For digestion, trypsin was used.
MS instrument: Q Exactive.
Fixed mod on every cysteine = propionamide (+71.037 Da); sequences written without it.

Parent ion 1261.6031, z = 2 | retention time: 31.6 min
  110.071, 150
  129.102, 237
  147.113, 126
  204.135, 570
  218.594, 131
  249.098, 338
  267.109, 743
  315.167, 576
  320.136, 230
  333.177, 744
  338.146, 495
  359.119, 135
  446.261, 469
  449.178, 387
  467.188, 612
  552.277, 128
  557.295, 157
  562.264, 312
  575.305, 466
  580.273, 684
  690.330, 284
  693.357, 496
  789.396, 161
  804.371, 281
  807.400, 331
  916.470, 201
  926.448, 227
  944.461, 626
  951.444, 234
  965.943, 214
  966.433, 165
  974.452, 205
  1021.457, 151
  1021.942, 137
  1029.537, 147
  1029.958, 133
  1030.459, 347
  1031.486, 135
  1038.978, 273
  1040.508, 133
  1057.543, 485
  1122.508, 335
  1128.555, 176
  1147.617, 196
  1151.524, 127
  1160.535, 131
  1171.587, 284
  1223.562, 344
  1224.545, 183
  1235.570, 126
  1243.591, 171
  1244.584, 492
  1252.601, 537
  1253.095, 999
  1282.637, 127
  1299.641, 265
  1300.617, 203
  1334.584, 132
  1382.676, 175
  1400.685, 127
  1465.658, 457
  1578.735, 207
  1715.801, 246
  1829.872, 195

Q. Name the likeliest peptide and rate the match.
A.
1. EHAELLNHINQTGNFNDEIEGK - 0.99

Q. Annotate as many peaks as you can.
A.
110.071: imm H
129.102: y1-H2O
147.113: y1
204.135: y2
249.098: b2-H2O
267.109: b2
315.167: y3-H2O
320.136: b3-H2O
333.177: y3
338.146: b3
359.119: internal-NDE
446.261: y4
449.178: b4-H2O
467.188: b4
552.277: a5
557.295: y5-H2O
562.264: b5-H2O
575.305: y5
580.273: b5
690.330: y6
693.357: b6
789.396: b7-H2O
804.371: y7
807.400: b7
916.470: a8
926.448: b8-H2O
944.461: b8
951.444: y8
965.943: b17-NH3 2+
974.452: b17 2+
1029.958: b18-H2O 2+
1030.459: b18-NH3 2+
1038.978: b18 2+
1040.508: b9-NH3
1057.543: b9
1122.508: y10
1128.555: y20 2+
1151.524: b20-NH3 2+
1171.587: b10
1223.562: y11
1252.601: prec-H2O 2+
1253.095: prec-NH3 2+
1299.641: b11
1334.584: y12-NH3
1382.676: b12-H2O
1400.685: b12
1465.658: y13
1578.735: y14
1715.801: y15

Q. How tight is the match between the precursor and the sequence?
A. Theoretical m/z 1261.5989; mass error +3.3 ppm.

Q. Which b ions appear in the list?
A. b2, b3, b4, b5, b6, b7, b8, b9, b10, b11, b12, b17 and b18.